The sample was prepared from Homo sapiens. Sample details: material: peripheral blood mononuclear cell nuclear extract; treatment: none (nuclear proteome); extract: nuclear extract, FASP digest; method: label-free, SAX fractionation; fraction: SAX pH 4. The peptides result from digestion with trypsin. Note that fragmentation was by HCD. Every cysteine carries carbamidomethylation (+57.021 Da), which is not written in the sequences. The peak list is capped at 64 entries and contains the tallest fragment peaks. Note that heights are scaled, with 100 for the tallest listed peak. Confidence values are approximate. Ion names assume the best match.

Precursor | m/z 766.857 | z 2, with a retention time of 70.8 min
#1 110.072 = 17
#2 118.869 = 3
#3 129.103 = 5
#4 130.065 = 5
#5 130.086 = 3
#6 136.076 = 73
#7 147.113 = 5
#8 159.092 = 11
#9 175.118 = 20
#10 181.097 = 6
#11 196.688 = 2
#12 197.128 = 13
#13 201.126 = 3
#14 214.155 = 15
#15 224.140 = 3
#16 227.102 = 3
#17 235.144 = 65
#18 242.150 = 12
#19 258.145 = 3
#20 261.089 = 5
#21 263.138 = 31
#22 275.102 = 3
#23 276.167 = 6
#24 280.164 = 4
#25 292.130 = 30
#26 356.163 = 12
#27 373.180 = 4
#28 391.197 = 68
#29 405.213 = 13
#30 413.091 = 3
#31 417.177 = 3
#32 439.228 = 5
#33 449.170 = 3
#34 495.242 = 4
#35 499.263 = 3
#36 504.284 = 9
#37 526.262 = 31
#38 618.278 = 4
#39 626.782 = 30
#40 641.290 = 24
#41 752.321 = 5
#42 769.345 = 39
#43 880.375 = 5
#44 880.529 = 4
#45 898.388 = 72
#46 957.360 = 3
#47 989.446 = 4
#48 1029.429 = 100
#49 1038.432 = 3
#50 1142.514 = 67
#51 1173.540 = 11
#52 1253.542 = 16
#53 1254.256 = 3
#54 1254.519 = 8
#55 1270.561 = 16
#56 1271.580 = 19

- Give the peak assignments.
    175.118 y(1) +R
  276.167 y(2) +T
  439.228 y(3) +Y
  526.262 y(4) +S
  641.290 y(5) +D
  769.345 y(6) +Q
  898.388 y(7) +E
  1029.429 y(8) +M
  1142.514 y(9) +L
  1270.561 y(10) +Q
  263.138 b(2) +VY
  391.197 b(3) +Q
  504.284 b(4) +L
  752.321 y(6)-NH3
  880.375 y(7)-H2O
  1253.542 y(10)-NH3
  626.782 y(10)-H2O^2+
  989.446 b(8)-H2O
  235.144 a(2)
  214.155 internal-QL-CO
  242.150 internal-QL
  261.089 internal-ME
  292.130 internal-YQ
  405.213 internal-YQL
  136.076 Imm-Y

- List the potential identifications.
    VYQLMEQDSYTR (0.99)

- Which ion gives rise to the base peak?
  The peak at m/z 1029.429 is the ion y(8), which here means the last 8 residues (MEQDSYTR), charge 1+.

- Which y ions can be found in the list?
  y1, y2, y3, y4, y5, y6, y7, y8, y9 and y10.

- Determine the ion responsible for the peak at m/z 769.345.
  m/z 769.345 represents y(6), namely the last 6 residues (QDSYTR), charge 1+.